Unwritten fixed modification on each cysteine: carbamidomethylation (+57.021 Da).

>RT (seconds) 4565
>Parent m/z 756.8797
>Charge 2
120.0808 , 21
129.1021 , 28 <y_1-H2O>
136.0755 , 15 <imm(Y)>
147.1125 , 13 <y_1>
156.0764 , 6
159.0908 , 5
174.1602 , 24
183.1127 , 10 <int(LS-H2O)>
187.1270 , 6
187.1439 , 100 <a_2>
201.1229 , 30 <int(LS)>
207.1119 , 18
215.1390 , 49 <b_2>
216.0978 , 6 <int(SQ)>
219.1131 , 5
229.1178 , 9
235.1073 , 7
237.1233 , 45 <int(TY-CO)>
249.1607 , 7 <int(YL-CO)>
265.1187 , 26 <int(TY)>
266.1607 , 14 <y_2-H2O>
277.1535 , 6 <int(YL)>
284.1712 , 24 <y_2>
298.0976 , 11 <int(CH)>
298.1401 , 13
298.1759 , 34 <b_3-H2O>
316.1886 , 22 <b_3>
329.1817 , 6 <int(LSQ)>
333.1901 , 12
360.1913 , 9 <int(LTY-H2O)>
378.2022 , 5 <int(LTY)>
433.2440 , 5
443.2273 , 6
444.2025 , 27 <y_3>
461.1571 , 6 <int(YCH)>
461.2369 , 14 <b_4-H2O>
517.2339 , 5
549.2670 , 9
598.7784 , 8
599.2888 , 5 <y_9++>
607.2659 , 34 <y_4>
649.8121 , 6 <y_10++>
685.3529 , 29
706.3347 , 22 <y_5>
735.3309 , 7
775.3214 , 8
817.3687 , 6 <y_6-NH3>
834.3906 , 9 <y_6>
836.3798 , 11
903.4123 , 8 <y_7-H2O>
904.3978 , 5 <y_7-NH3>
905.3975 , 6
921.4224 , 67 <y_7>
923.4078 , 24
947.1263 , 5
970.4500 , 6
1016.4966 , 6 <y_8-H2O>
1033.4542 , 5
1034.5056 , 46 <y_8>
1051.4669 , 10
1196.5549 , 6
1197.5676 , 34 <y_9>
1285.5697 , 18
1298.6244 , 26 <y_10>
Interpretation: TLTYLSQVYCHK
Probability: 99%
Molecular formula: C68H105N17O20S
Share of listed intensity explained: 73%
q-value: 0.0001
From protein: GPI-N-acetylgalactosamine transferase PGAP4 (PGAP4, Q9BRR3)
Residues: 347-358
Neutral mass: 1511.745 Da
Stretches of unproven order: T1-L2
Likely interfering peptide: EVSFQSTGESEWK (2+, m/z 757.34): 229.1178 = b_2; 333.1901 = y_2; 549.2670 = y_4; 735.3309 = y_6; 836.3798 = b_8; 923.4078 = y_8; 1051.4669 = y_9; 1285.5697 = y_11

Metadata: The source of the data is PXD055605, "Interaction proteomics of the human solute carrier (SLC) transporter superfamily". Material from Homo sapiens was analysed. Conditions of this sample: strain: HEK 293 Jump In T-REx; material: cells; genotype: overexpression of strep-HA-tagged SLC15A3; treatment: doxycycline induction; dose: 1 µg/mL doxycycline; time: 24 h induction; medium: high-glucose DMEM with 10% FBS; extract: StrepTactin affinity purification. Protease: trypsin. Spectra were acquired by HCD fragmentation; the instrument was Q Exactive.